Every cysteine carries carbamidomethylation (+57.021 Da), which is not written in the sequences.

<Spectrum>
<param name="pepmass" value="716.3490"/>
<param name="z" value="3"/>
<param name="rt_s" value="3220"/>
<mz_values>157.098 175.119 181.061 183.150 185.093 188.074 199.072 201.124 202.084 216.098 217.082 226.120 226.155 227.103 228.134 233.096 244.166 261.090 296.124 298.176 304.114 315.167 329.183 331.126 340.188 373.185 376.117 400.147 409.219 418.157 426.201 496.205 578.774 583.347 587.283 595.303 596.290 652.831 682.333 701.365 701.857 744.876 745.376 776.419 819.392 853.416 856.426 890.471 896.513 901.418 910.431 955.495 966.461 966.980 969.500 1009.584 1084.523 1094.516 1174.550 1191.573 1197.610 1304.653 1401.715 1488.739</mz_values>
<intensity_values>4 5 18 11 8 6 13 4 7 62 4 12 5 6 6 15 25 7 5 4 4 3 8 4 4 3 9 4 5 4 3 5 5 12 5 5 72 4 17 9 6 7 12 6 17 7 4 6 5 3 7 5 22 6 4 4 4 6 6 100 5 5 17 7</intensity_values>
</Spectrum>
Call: SQLNSESPIPQFHSWFSR
Reliability: 0.99
PTMs: none; Chemical formula: C97H139N27O29; Precursor mass error: +0.9 ppm; Intensity explained: 70%; Cleavages seen: 13 of 17; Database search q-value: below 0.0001; Precursor neutral mass: 2146.025 Da; Order not shown by the fragments: S1-Q2, N4-E6, F16-S17
Fragment matches: 1191.573 y9, 596.290 y9++, 216.098 b2, 966.461 y7, 1401.715 y11, 819.392 y6, 682.333 y5, 199.072 b2-NH3, 226.120 PQ internal, 745.376 y12++ 13C, 701.365 y11++, 185.093 SP internal, 329.183 b3, 744.876 y12++, 202.084 NS internal, 1488.739 y12, 1094.516 y8, 1174.550 y9-NH3, 228.134 LN internal, 175.119 y1, 587.283 y9-H2O++, 409.219 y3, 1304.653 y10, 595.303 y4, 298.176 SPI internal, 652.831 y10++, 331.126 NSE internal, 217.082 SE internal, 418.157 NSES internal, 304.114 SES internal, 157.098 SP-CO internal, 315.167 LNS internal, 373.185 PQF internal, 426.201 b4-NH3, 901.418 y15-NH3++

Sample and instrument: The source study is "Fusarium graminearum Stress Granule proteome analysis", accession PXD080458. This one is from Fusarium graminearum. Sample conditions: extract: stress granule-enriched fraction. The enzyme used for digestion was trypsin. MS instrument: Q Exactive.